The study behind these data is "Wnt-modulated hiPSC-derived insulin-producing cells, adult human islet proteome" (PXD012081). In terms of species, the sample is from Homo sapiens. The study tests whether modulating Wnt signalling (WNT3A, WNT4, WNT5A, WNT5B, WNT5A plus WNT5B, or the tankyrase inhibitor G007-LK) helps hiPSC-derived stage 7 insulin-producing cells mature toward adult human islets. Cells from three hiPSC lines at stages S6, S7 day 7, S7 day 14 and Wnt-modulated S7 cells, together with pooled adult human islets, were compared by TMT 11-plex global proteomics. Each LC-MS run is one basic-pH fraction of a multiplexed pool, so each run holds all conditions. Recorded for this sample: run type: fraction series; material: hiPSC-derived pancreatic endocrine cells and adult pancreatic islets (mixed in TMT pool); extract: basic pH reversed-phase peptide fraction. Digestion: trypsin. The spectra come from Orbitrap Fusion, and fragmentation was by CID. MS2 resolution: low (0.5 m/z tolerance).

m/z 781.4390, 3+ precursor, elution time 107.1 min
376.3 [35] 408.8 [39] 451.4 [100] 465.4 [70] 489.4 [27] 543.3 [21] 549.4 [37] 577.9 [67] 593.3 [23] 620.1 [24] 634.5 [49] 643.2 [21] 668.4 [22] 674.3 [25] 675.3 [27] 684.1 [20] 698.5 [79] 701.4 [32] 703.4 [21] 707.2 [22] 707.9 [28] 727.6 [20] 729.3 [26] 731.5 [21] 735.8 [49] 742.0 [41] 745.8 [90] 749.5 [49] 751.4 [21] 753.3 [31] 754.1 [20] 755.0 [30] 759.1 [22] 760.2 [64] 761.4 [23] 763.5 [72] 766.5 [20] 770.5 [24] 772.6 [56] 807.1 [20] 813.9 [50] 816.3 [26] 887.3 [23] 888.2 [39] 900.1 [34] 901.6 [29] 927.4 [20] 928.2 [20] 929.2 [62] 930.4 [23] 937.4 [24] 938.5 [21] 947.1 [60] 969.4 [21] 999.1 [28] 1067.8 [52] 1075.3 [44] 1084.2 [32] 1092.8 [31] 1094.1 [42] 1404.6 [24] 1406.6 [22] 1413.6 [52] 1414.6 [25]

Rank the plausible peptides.
[TMT6plex]-DK[TMT6plex]NIPAGLQSMNQALQR
Estimated probability: 99%
Lower-ranked matches: n/a

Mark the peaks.
698.5: b9^2
763.5: y14^2
577.9: b7^2
929.2: b4
947.1: y8
1413.6: y13
634.5: b8^2
1075.3: y9
742.0: b10^2
408.8: b3^2
549.4: b6^2
1084.2: b16^2
999.1: y16^2
816.3: b3
729.3: y6
674.3: a2
1414.6: y13+i
707.2: y13^2
928.2: b13^2
684.1: b2-18
807.1: b11^2

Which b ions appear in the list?
b3, b4, b6, b7, b8, b9, b10, b11, b13 and b16.

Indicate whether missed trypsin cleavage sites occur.
1, on the C-terminal side of K2.

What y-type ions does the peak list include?
y6, y8, y9, y13, y14 and y16.

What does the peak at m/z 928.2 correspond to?
m/z 928.2 is assigned as b13^2, that is, the first 13 residues (DKNIPAGLQSMNQ), charge 2+.